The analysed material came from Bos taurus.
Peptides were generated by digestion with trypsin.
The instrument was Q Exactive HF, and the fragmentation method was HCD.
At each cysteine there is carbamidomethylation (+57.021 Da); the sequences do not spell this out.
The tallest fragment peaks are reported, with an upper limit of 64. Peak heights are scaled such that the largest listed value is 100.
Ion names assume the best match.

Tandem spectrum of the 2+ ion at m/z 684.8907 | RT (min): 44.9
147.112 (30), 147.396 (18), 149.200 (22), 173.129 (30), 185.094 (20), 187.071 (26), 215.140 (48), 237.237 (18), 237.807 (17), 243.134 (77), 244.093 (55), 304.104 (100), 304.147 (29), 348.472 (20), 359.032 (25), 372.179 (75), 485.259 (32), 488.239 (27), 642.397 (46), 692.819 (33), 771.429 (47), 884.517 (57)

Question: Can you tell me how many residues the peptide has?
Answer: 11 residues long.

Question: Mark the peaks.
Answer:
147.112,y1
642.397,y5
771.429,y6
884.517,y7
243.134,b2
372.179,b3
485.259,b4
215.140,a2

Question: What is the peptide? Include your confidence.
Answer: IEEIIEPLREK
Certainty: 99%